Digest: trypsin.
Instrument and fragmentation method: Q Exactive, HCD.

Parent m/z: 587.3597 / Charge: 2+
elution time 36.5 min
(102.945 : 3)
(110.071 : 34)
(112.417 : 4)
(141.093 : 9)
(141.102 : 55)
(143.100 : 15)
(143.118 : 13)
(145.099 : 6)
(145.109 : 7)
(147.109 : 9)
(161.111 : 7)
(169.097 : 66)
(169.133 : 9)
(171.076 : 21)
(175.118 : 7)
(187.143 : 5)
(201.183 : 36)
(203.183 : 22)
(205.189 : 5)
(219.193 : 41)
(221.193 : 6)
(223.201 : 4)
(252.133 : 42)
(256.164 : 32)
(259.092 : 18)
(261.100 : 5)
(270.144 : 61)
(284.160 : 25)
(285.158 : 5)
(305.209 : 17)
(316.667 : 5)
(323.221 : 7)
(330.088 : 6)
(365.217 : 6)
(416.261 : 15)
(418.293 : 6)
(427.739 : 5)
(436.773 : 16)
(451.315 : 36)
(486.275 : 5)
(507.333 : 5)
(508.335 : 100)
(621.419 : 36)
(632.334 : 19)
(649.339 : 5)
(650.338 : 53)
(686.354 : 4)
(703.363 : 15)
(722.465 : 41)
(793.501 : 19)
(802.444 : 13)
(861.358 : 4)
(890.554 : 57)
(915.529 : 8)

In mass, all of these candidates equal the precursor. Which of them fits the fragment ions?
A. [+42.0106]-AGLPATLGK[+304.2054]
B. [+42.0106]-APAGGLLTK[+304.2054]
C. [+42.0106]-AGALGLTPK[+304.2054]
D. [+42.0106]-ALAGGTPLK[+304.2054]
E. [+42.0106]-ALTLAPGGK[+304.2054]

Candidate A. b and y ions matched in the spectrum: 8 for A, 1 for B, 2 for C, 1 for D and 2 for E.

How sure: secure
Fragment ions: y1 at 451.315, y2 at 508.335, y3 at 621.419, y4 at 722.465, y5 at 793.501, y6 at 890.554, b2 at 171.076, b3 at 284.160, y6-18^2 at 436.773, a3 at 256.164, int. PAT-18 at 252.133, int. PAT at 270.144, intact tag at 305.209
Likely co-fragmented peptide: [+304.2054]-SGSNPVLVATDVAAR/3 at m/z 587.66, with y1 at 175.118, y4 at 416.261, y6 at 632.334, b4 at 650.338, y7 at 703.363